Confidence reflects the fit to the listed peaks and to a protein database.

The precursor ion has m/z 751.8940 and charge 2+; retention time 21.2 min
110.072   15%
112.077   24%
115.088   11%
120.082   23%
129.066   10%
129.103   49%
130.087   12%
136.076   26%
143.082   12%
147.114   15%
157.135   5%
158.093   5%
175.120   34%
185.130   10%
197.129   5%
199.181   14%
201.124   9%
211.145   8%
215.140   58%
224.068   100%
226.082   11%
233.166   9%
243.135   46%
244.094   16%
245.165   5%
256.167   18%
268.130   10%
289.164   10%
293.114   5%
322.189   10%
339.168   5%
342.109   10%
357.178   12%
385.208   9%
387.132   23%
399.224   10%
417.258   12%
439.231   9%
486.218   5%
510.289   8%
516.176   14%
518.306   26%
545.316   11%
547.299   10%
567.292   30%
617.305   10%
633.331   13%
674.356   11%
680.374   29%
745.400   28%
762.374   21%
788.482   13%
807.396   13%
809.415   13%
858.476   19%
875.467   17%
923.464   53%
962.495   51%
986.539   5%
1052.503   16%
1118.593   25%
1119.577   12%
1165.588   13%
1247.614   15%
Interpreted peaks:
115.088  a_2
143.082  b_2
158.093  y_1-NH3
175.120  y_1
256.167  b_3
289.164  y_2
385.208  b_4
399.224  internal LEK[+27.9949]
417.258  y_3
518.306  y_4
633.331  y_5
762.374  y_6
875.467  y_7
962.495  y_8
1118.593  y_9
1247.614  y_10
Top hit: AALEK[+27.9949]SLEDTKNR (very likely, 90%)
Modifications: formylation on K5
Elemental formula: C62H107N19O24
Error: -0.1 ppm
Matched intensity: 25%
Backbone bonds with an ion: 11 of 12
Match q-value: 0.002
From protein: Keratin, type I cytoskeletal 9 (KRT9, P35527)
Protein's organism: Homo sapiens
Measured neutral mass: 1501.773 Da

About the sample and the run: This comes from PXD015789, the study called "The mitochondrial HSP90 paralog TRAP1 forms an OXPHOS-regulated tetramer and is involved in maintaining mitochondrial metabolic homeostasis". Taxonomy: Homo sapiens. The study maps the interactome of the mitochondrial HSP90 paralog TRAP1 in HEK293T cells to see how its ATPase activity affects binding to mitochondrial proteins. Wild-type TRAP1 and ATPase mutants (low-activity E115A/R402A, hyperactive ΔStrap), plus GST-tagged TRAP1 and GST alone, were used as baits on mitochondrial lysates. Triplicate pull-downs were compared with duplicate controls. Conditions of this sample: strain: HEK293T; material: mitochondrial lysate pull-down; treatment: bait: TRAP1 wild type. Digestion protease: trypsin. Mass spectrometer Q Exactive, fragmentation HCD.